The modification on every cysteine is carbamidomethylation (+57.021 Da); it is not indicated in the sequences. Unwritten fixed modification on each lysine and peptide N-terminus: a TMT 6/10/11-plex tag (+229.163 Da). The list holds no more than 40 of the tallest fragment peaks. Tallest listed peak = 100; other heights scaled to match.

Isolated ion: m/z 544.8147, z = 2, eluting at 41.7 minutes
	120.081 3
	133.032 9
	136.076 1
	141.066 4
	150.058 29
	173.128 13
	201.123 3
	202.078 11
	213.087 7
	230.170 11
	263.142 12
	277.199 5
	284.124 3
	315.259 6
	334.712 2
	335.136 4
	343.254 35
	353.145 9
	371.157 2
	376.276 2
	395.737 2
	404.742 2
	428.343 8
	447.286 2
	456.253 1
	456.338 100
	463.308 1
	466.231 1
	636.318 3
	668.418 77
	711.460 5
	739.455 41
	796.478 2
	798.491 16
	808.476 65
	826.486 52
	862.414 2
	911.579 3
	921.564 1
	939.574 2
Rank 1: LLPDASLM (confidence 0.99)
Chemical formula: C46[13C]4H86N9[15N]O14S
Explained intensity: 88%
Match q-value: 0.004
Precursor neutral mass: 1087.615 Da
Residues whose order the peaks leave open: P3-D4
Fragment assignments: y1 at 150.058, y2 at 263.142, b1 at 343.254, b2 at 456.338, b4 at 668.418, b5 at 739.455, b6 at 826.486, b7 at 939.574, b6-H2O at 808.476, b7-H2O at 921.564, a1 at 315.259, a2 at 428.343, a5 at 711.460, a6 at 798.491, a7 at 911.579, internal-SL-CO at 173.128, internal-SL at 201.123, internal-PD at 213.087, internal-PDA at 284.124, internal-PDAS at 371.157, whole tag at 230.170

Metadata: organism=Chryseobacterium sp. P567. The peptides come from proteins digested with trypsin. The fragmentation method was HCD, and the measurements were made on Orbitrap Exploris 480.